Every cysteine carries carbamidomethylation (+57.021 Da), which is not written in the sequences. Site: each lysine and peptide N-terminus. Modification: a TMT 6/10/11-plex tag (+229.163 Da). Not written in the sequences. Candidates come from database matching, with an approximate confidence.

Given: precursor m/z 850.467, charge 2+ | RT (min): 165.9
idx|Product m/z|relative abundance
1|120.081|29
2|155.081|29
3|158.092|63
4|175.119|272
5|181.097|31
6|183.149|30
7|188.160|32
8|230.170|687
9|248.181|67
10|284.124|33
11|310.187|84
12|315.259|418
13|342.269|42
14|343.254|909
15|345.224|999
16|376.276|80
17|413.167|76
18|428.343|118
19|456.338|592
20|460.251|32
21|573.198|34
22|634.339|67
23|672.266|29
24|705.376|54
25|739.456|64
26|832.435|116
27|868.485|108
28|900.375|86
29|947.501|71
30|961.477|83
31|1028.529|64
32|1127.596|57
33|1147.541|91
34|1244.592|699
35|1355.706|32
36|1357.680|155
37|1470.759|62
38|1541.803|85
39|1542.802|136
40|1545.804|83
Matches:
1) LLPGEECVLDGLR (99%)
Mods: only the fixed ones; Chemical formula: C71[13C]4H127N18[15N]O23S; Calculated monoisotopic mass: 1698.9177 Da; Source protein: Myotubularin-related protein 5 (SBF1, O95248); Organism: Homo sapiens; Order not fixed by the main ion series: G4-E5, G11-L12
Fragment matches:
y1	175.119
y3	345.224
y4	460.251
y7	832.435
y8	961.477
y10	1147.541
y11	1244.592
y12	1357.680
b1	343.254
b2	456.338
b5	739.456
b7	1028.529
b8	1127.596
b10	1355.706
y1-NH3	158.092
a1	315.259
a2	428.343
int. PG	155.081
int. PGE	284.124
int. PGEE	413.167
int. PGEEC	573.198
int. PGEECV	672.266
whole tag	230.170

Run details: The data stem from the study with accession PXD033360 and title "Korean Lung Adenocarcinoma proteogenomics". The sample material stems from Homo sapiens. Sample conditions: material: lung tissue; clinical group: never-smoker lung adenocarcinoma without EGFR or ALK alteration; extract: tryptic peptides, high-pH reversed-phase fraction, global proteome; fraction: 14. Enzyme used for proteolysis: trypsin. Instrument used: Q Exactive. Fragmentation used: HCD.